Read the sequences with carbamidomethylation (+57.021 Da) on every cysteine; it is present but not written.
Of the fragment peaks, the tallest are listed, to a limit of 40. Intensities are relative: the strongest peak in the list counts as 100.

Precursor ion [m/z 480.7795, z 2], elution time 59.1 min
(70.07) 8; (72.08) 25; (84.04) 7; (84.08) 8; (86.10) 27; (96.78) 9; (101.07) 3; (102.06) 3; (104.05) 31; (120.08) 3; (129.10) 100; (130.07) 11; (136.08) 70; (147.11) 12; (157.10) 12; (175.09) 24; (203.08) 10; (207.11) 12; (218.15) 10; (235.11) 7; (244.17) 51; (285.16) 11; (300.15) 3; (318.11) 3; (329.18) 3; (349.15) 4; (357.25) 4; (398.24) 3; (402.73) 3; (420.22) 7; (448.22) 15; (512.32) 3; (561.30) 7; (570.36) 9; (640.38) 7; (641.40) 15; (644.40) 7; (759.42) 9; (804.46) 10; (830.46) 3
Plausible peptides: {"GVYANVIPK": "99%"}
Chemical formula: C45H73N11O12
Mass error: +0.4 ppm
Backbone bonds with an ion: 6 of 8
Protein: FMN-dependent NADPH-azoreductase (azr, O07529)
Location: 124-132
Organism: Bacillus subtilis
Fragment ions:
a2: 129.10
Y immonium: 136.08
y2: 244.17
L/I immonium: 86.10
V immonium: 72.08
int. VYAN: 448.22
y6: 641.40
int. YA-CO: 207.11
y1: 147.11
b2: 157.10
int. ANV: 285.16
y7: 804.46
y5: 570.36
P immonium: 70.07
K-NH3 immonium: 84.08
int. YA: 235.11
int. YAN: 349.15
y3: 357.25
y7(2+): 402.73
int. ANVI: 398.24
Apparently also in the isolation window: MADAILEAK, charge 2, m/z 481.25; its peaks: b2 203.08, y2 218.15, b3 318.11, y6 644.40, y7 759.42, y8 830.46

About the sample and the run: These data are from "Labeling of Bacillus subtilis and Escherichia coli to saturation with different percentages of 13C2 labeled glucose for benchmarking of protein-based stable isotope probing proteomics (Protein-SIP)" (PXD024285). The study's record names Escherichia coli and Bacillus subtilis subsp. subtilis 6051-HGW. Experimental condition: strain: ATCC 6051; material: cells; medium: Bacillus minimal medium with glucose; treatment: glucose-2-13C labeling; dose: 0% 13C2 glucose (natural abundance). Enzyme used for proteolysis: trypsin. MS instrument: Q Exactive Plus | fragmentation: HCD.